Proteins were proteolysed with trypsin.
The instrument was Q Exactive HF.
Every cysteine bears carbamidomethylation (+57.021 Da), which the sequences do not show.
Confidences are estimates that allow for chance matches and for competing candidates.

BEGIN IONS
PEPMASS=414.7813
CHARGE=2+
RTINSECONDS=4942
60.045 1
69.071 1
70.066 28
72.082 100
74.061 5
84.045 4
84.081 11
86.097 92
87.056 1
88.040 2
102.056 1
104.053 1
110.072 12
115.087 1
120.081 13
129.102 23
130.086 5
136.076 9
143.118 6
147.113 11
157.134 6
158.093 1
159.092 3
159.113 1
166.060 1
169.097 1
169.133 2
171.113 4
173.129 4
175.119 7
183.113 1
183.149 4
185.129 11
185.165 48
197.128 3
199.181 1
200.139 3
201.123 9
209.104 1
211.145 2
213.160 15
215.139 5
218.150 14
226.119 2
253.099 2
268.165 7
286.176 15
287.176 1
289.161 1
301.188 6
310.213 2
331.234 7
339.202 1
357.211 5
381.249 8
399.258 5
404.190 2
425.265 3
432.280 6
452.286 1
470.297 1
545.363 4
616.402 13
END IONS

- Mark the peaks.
  72.082 [V immonium] | 74.061 [T immonium] | 84.081 [K-17 immonium] | 86.097 [L/I immonium] | 129.102 [y1-18] | 130.086 [y1-17] | 147.113 [y1] | 157.134 [LA-28 internal] | 185.129 [LA internal] | 185.165 [a2] | 197.128 [LT-18 internal] | 200.139 [y2-18] | 201.123 [y2-17] | 213.160 [b2] | 215.139 [LT internal] | 218.150 [y2] | 268.165 [ALT-18 internal] | 286.176 [ALT internal] | 331.234 [y3] | 399.258 [LALT internal] | 432.280 [y4] | 545.363 [y5] | 616.402 [y6]

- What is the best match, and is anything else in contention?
  VLALTLAK
ID confidence: very strong, 99%
Alternative assignments: none close